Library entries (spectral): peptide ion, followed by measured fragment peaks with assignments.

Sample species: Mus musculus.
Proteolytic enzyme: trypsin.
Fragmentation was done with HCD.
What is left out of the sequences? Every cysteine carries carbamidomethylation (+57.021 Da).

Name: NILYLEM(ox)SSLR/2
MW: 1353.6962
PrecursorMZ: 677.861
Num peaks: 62
103.040 5
110.072 2
115.051 5
120.081 2
129.103 3
133.043 3
133.086 1
136.076 17 imm. Y
157.134 4
158.093 2 y1-NH3
171.150 6
175.119 14 y1
185.129 3
199.144 2
199.181 5 int IL-CO
200.140 16 a2
216.098 2
217.137 3
227.176 4 int IL
228.135 100 b2
249.160 14 int LY-CO
262.086 5
273.120 1
277.155 6 int LY
286.152 5
290.081 8
298.213 3
303.178 4
305.660 1
313.224 6 a3
341.219 53 b3
390.239 2
425.262 2
449.216 1
453.144 3
466.243 6
504.245 1
504.282 10 b4
506.235 1
523.263 16
538.346 3
607.283 1
624.312 14
651.431 1
692.271 1
703.312 1
720.346 4 y6-H2O
721.327 12 y6-NH3
738.354 50 y6
752.479 3
833.426 3 y7-H2O
834.411 9 y7-NH3
851.438 67 y7
881.521 6
970.472 1
994.607 5
996.489 5 y8-H2O
997.481 9 y8-NH3
1014.502 81 y8
1110.560 3 y9-NH3
1127.587 27 y9
1240.673 1 y10
Posterior probability: 0.90

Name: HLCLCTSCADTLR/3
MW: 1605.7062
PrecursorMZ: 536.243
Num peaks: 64
101.072 36
110.072 87 imm. H
116.017 8
120.081 30
129.102 49
130.065 12
130.086 20
133.043 51 imm. C(cam)
136.076 54
147.113 33
153.066 8
155.082 11
157.134 19
159.092 22
167.055 17
171.076 9
175.119 47 y1
200.139 22
201.124 20
212.103 8
218.151 10
221.129 81
223.156 21 a2
225.520 20
226.119 9
242.113 12
249.123 10
251.150 34 b2
265.118 12
288.203 9 y2
297.146 8
299.061 46
302.161 24
351.183 7
355.194 7
360.235 40
389.251 46 y3
393.170 10
400.196 7
411.181 60 b3
415.037 9
415.700 9
469.297 8
496.268 9 a4
504.277 32 y4
511.229 7
524.266 48 b4
526.782 11
541.291 11
575.314 77 y5
582.279 7
593.287 27
615.799 7
670.320 7
693.331 7
701.358 100
710.385 7
729.412 26
735.344 74 y6
778.395 23
802.403 28
822.373 41 y7
923.424 12 y8
1075.518 10
Posterior probability: 0.99

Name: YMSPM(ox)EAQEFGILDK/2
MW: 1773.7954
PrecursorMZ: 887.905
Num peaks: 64
129.102 8 y1-H2O
130.086 6 y1-NH3
136.076 13 imm. Y
147.113 13 y1
170.118 14
175.118 5
187.144 6
215.139 3
219.113 18
245.095 7
262.140 17 y2
267.116 24 a2
295.111 14 b2
300.138 6
321.217 20
322.201 9
325.186 10
331.233 3
339.228 56
340.210 8
357.237 14
374.138 7 int PM(ox)E
375.224 21 y3
382.141 4 b3
383.175 16
401.185 14
432.281 9
445.174 6 int PM(ox)EA
483.209 5
486.273 6
496.258 13
501.219 6
514.269 9
539.264 7
545.329 11 y5
557.366 19
563.322 6
585.305 13
614.303 3
665.340 11 y12-CH4SO++
692.398 13 y6
697.337 28 y12++
708.858 3 y13-CH4SO++
713.406 6
731.411 100
740.853 3 y13++
784.492 3
785.494 3
821.437 9 y7
844.495 39
870.476 10
871.453 3
949.499 10 y8
1020.536 16 y9
1149.580 16 y10
1232.616 5 y11-CH4SO
1296.611 3 y11
1329.670 9 y12-CH4SO
1393.661 7 y12
1397.782 3
1398.797 15
1399.796 31
1416.696 3 y13-CH4SO
1480.700 6 y13
Posterior probability: 0.99

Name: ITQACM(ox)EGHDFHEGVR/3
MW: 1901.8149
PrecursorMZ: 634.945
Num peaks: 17
100.462 36
133.044 31 imm. C(cam)
142.123 35
171.798 40
175.119 57 y1
187.144 87 a2
215.139 48 b2
225.875 59
331.209 49 y3
460.250 36 y4
597.315 40 y5
744.380 100 y6
748.824 61 y13-CH4SO++
780.820 62 y13++
859.409 42 y7
863.372 35
1053.487 60 y9
Posterior probability: 0.99